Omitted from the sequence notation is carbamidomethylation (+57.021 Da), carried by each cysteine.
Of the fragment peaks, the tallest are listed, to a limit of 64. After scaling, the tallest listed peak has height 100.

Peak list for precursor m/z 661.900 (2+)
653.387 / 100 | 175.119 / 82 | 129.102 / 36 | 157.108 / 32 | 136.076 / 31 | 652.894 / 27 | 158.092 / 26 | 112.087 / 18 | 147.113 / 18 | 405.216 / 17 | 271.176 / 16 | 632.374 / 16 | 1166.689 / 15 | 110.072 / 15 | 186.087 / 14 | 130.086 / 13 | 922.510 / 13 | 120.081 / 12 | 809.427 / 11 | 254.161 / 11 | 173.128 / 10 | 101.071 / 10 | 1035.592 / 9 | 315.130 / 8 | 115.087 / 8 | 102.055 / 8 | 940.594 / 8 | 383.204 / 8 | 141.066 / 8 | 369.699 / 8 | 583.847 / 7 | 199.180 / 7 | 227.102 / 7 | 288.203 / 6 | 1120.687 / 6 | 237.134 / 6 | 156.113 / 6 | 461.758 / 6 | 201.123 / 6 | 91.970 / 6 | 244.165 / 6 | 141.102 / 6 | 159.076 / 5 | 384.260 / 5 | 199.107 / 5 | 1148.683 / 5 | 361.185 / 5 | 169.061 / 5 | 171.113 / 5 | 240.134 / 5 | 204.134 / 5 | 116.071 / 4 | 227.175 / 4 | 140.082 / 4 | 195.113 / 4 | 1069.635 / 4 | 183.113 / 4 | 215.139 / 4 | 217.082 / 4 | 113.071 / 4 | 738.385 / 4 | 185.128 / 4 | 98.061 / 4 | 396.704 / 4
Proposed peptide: RPEVQQAIILR [0.99]
Formula: C58H103N19O16 | Calculated mass: 1321.7830 Da | Backbone bonds with an ion: 8 of 10 | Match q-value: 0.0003 | Residues the ladder does not order: V4-Q6
Explained peaks:
y1: 175.119
y2: 288.203
y8: 940.594
y9: 1069.635
y10: 1166.689
y10²⁺: 583.847
b2: 254.161
b3: 383.204
b6: 738.385
b6²⁺: 369.699
b7: 809.427
b7²⁺: 405.216
b8: 922.510
b8²⁺: 461.758
b9: 1035.592
b10: 1148.683
y1-H2O: 157.108
y1-NH3: 158.092
y2-NH3: 271.176
y3-NH3: 384.260
b2-NH3: 237.134
b6-NH3²⁺: 361.185
b7-NH3²⁺: 396.704
a10: 1120.687
p-H2O²⁺: 652.894
p-NH3²⁺: 653.387
int AI: 185.128
int PE-CO: 199.107
int II-CO: 199.180
int PE: 227.102
int II: 227.175
immonium Q: 101.071
immonium E: 102.055
immonium R-NH3: 112.087

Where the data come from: The digesting enzyme was trypsin. Tandem mass spectra were obtained on Q Exactive by means of HCD fragmentation.